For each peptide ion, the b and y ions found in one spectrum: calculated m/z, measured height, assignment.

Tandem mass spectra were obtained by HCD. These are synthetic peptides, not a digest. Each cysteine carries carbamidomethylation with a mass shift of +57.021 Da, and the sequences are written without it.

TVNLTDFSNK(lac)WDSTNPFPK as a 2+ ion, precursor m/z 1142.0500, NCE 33
(147.11, 18) <y1>
(201.12, 58) <b2>
(244.17, 98) <y2>
(315.17, 100) <b3>
(391.23, 12) <y3>
(428.25, 23) <b4>
(488.29, 59) <y4>
(529.30, 10) <b5>
(602.33, 16) <y5>
(703.38, 9) <y6>
(790.41, 29) <y7>
(791.39, 18) <b7>
(905.44, 29) <y8>
(1091.52, 57) <y9>
(1091.53, 57) <y18++>
(1291.63, 15) <y10>
(1405.67, 17) <y11>
(1492.71, 32) <y12>
(1493.69, 29) <b12>
(1639.78, 10) <y13>
(1754.80, 15) <y14>
(1855.85, 16) <y15>

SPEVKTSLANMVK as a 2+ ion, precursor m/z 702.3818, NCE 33
(147.11, 42) <y1>
(185.09, 46) <b2>
(246.18, 19) <y2>
(314.13, 100) <b3>
(413.20, 38) <b4>
(491.26, 12) <y4>
(514.27, 28) <b10++>
(541.30, 8) <b5>
(562.30, 11) <y5>
(579.79, 10) <b11++>
(642.35, 11) <b6>
(658.87, 24) <y12++>
(729.38, 8) <b7>
(762.42, 19) <y7>
(863.47, 53) <y8>
(913.50, 18) <b9>
(991.56, 52) <y9>
(1027.54, 29) <b10>
(1090.63, 15) <y10>
(1158.58, 18) <b11>
(1219.67, 12) <y11>
(1257.65, 10) <b12>

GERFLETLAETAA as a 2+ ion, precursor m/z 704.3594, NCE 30
(161.09, 33) <y2>
(187.07, 4) <b2>
(262.14, 27) <y3>
(343.17, 6) <b3>
(391.18, 8) <y4>
(417.21, 12) <b7++>
(473.75, 34) <b8++>
(509.27, 48) <b9++>
(573.79, 20) <b10++>
(603.32, 15) <b5>
(624.32, 21) <b11++>
(659.84, 6) <b12++>
(676.35, 7) <y7>
(732.37, 46) <b6>
(833.42, 47) <b7>
(946.50, 100) <b8>
(1017.54, 95) <b9>
(1146.58, 80) <b10>
(1247.63, 21) <b11>

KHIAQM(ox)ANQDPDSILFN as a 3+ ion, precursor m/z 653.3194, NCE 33
(133.06, 100) <y1>
(266.16, 5) <b2>
(280.13, 55) <y2>
(379.25, 8) <b3>
(393.21, 3) <y3>
(450.28, 4) <b4>
(455.73, 2) <b8++>
(519.76, 3) <b9++>
(577.27, 22) <b10++>
(578.34, 2) <b5>
(625.80, 3) <b11++>
(683.31, 9) <b12++>
(725.38, 3) <b6>
(726.83, 22) <b13++>
(783.37, 11) <b14++>
(796.41, 4) <b7>
(839.91, 5) <b15++>
(910.46, 3) <b8>
(1038.51, 4) <b9>
(1153.54, 12) <b10>

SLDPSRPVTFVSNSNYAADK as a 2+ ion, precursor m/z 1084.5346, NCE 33
(147.11, 30) <y1>
(201.12, 13) <b2>
(262.14, 48) <y2>
(316.15, 12) <b3>
(333.18, 64) <y3>
(404.21, 57) <y4>
(567.28, 24) <y5>
(656.34, 16) <b6>
(681.32, 11) <y6>
(744.38, 15) <b14++>
(768.35, 13) <y7>
(852.46, 10) <b8>
(882.40, 10) <y8>
(882.93, 10) <b16++>
(918.45, 22) <b17++>
(926.96, 100) <y17++>
(953.51, 7) <b9>
(969.43, 16) <y9>
(1100.57, 16) <b10>
(1199.64, 37) <b11>
(1286.67, 28) <b12>
(1316.61, 10) <y12>
(1400.72, 12) <b13>
(1487.75, 6) <b14>
(1512.73, 9) <y14>
(1601.79, 9) <b15>
(1835.89, 11) <b17>

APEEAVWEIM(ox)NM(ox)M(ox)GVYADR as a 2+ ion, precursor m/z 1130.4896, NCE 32
(169.10, 18) <b2>
(175.12, 36) <y1>
(290.15, 15) <y2>
(298.14, 23) <b3>
(361.18, 28) <y3>
(427.18, 100) <b4>
(498.22, 67) <b5>
(524.25, 48) <y4>
(597.29, 38) <b6>
(623.31, 5) <y5>
(680.34, 22) <y6>
(783.37, 15) <b7>
(827.37, 4) <y7>
(912.41, 20) <b8>
(974.41, 6) <y8>
(1088.45, 15) <y9>
(1235.49, 13) <y10>
(1348.57, 6) <y11>
(1477.61, 13) <y12>
(1663.69, 6) <y13>

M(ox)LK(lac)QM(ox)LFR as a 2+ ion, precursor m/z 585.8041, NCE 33
(175.12, 44) <y1>
(261.13, 15) <b2>
(322.19, 40) <y2>
(435.27, 32) <y3>
(455.74, 22) <y6++>
(461.24, 45) <b3>
(512.29, 16) <y7++>
(582.31, 46) <y4>
(589.30, 5) <b4>
(710.37, 100) <y5>
(736.34, 2) <b5>
(910.48, 87) <y6>
(1023.57, 19) <y7>

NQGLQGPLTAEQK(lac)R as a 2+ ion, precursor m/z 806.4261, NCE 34
(175.12, 25) <y1>
(243.11, 53) <b2>
(300.13, 48) <b3>
(375.24, 8) <y2>
(413.21, 11) <b4>
(503.29, 10) <y3>
(632.34, 11) <y4>
(703.37, 23) <y5>
(804.42, 21) <y6>
(1014.56, 63) <y8>
(1071.58, 100) <y9>
(1199.64, 53) <y10>
(1312.72, 12) <y11>
(1369.74, 31) <y12>